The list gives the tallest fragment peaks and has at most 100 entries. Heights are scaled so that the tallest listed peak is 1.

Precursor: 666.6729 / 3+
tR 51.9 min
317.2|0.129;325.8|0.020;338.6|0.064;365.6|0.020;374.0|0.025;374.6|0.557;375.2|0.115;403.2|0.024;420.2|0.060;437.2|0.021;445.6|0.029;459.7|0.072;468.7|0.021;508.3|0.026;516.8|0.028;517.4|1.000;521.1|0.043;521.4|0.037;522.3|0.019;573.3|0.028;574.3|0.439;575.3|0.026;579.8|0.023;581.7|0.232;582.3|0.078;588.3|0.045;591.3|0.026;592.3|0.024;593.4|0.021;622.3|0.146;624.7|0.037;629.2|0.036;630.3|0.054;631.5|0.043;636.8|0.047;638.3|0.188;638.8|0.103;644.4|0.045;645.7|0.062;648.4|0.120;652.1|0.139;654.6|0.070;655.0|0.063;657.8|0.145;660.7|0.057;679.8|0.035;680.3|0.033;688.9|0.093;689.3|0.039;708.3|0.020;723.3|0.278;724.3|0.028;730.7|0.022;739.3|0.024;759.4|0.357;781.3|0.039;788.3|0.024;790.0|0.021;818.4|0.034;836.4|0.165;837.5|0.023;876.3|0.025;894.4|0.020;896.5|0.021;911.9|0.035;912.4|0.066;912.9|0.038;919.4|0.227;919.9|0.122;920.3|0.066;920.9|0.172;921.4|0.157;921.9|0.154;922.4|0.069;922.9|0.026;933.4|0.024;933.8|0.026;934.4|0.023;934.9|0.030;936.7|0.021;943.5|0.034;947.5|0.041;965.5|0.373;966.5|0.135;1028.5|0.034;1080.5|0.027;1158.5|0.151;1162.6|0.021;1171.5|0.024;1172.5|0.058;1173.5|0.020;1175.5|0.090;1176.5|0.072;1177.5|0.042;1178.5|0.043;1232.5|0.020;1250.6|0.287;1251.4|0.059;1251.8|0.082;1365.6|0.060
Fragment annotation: 517.4 [b7++], 374.6 [b4++], 965.5 [y9+], 1250.6 [y12+], 723.3 [y7+], 581.7 [b8++], 638.3 [b9++], 836.4 [y8+], 622.3 [y6+], 966.5 [y9+ isotope], 317.2 [b3++], 688.9 [b10++], 912.4 [b15++], 1365.6 [y13+], 420.2 [y4+], 521.4 [y5+], 724.3 [y7+ isotope], 1080.5 [y10+], 739.3 [b11++], 837.5 [y8+ isotope], 790.0 [b12++], 1162.6 [b8+]
ID: [TMTpro]-RGDDGLDELTTTGTSR, 99%
Elemental formula: C74[13C]7H137N23[15N]2O33
Error: -0.9 ppm
Share of listed intensity explained: 45%
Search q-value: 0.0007
From protein: Anthranilate phosphoribosyltransferase (trpD, A0A291Q5S6)
Protein positions: 232-247
Precursor neutral mass: 1996.997 Da
Peptide ends: one end was not made by the enzyme
Residues the ladder does not order: R1-D3, G5-L6, G13-S15

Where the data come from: Sampled organism(s): Streptomyces formicae. Sample conditions: material: whole-cell biomass; medium: SFM agar; time: 5 days growth. Enzyme used for proteolysis: trypsin. For these measurements the instrument was Orbitrap Eclipse and fragmentation was done by CID. MS2 resolution: low (0.5 m/z tolerance).